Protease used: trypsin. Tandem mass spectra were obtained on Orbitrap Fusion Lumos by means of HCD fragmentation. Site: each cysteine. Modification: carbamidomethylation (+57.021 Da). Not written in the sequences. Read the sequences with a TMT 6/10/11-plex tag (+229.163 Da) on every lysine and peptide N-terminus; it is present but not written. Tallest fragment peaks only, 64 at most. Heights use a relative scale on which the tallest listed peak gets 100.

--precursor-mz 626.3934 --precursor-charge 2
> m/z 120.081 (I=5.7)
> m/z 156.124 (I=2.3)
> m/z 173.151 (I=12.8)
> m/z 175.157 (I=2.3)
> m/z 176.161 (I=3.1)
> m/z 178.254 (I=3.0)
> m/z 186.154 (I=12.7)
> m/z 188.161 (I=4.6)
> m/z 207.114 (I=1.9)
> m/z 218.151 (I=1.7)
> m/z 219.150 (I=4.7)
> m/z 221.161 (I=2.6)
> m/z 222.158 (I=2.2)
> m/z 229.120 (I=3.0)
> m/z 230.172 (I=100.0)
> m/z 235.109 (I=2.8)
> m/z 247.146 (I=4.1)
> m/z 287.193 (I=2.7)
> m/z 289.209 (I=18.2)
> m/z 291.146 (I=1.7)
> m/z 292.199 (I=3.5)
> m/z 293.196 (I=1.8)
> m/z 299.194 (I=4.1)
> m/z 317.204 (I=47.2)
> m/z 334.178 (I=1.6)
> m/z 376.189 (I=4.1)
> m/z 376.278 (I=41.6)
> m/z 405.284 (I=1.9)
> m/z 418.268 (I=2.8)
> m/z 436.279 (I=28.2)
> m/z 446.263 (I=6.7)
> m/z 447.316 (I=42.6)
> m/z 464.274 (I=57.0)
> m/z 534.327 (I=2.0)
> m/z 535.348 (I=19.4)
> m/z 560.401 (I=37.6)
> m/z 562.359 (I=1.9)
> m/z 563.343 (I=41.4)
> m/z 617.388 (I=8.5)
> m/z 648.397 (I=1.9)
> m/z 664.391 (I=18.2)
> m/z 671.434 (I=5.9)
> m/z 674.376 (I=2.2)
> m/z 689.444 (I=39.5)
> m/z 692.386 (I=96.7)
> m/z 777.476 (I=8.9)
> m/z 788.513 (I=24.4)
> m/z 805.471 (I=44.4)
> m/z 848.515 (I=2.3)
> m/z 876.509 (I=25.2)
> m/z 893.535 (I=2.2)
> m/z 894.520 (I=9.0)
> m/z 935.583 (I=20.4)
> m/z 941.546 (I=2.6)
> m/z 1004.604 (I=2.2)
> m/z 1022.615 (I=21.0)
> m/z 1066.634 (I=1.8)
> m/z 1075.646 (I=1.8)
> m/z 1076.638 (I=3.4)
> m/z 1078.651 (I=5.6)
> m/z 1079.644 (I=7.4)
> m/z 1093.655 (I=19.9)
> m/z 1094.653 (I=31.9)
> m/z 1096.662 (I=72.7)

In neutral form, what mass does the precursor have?
1250.772 Da; that is (m/z − 1.00728) times 2.

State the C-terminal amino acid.
Lysine, written K.

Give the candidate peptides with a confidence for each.
SFVELAK
How sure: 0.99

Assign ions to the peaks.
120.081 → F immonium
219.150 → internal-FV-CO
229.120 → internal-VE
230.172 → cleaved tag
247.146 → internal-FV
289.209 → a1+
317.204 → b1+
376.189 → internal-FVE
376.278 → y1+
436.279 → a2+
446.263 → b2-H2O+
447.316 → y2+
464.274 → b2+
535.348 → a3+
560.401 → y3+
563.343 → b3+
617.388 → parent-H2O++
664.391 → a4+
671.434 → y4-H2O+
674.376 → b4-H2O+
689.444 → y4+
692.386 → b4+
777.476 → a5+
788.513 → y5+
805.471 → b5+
848.515 → a6+
876.509 → b6+
935.583 → y6+

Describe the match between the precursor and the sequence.
Theory gives m/z 626.3893; the error is then +6.6 ppm.

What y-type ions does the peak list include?
y1, y2, y3, y4, y5 and y6.

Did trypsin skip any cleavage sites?
Missed cleavages: none.

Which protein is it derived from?
Carbon monoxide dehydrogenase (Dhaf_3792, B8FRP8), residues 457 to 463.